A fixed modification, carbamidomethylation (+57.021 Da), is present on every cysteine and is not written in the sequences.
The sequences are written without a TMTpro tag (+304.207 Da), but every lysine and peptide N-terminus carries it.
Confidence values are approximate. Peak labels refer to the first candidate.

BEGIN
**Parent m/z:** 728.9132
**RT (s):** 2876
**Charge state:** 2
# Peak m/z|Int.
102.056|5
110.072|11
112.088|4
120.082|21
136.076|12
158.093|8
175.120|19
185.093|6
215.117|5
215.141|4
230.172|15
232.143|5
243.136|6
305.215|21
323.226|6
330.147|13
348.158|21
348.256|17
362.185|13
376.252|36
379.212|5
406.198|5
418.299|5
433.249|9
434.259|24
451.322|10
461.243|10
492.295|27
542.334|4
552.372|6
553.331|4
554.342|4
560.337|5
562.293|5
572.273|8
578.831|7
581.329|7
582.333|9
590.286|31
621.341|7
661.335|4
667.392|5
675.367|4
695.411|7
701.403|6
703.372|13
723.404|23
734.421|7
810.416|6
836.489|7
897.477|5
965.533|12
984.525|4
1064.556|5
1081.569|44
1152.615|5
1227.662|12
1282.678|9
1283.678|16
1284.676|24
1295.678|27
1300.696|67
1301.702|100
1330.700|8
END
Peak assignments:
  175.120 y1
  232.143 y2
  379.212 y3
  492.295 y4
  621.341 y5
  734.421 y6
  897.477 y7
  984.525 y8
  1081.569 y9
  376.252 b1
  560.337 b3
  723.404 b4
  836.489 b5
  965.533 b6
  1282.678 b9
  158.093 y1-NH3
  215.117 y2-NH3
  362.185 y3-NH3
  1064.556 y9-NH3
  542.334 b3-H2O
  348.256 a1
  695.411 a4
  330.147 int. PSY-H2O
  348.158 int. PSY
  406.198 int. YIE
  461.243 int. PSYI
  590.286 int. PSYIE
  703.372 int. PSYIEI
  102.056 Imm-E
  112.088 Imm-R-NH3
  120.082 Imm-F
  136.076 Imm-Y
  305.215 intact tag
Suggested sequence: APSYIEIFGR (very strong)
Theoretical neutral mass: 1455.8047 Da
Bonds covered: 9 of 9
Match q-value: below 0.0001
From protein: E3 ubiquitin-protein ligase UBR4 (Ubr4, A2AN08)
Protein positions: 2362-2371
Taxon: Mus musculus
Observed mass: 1455.812 Da

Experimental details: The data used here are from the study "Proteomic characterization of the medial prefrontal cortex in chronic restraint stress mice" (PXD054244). Sample source (organism): Mus musculus. The sample: material: medial prefrontal cortex. The enzyme used for digestion was trypsin. Run on Orbitrap Fusion Lumos.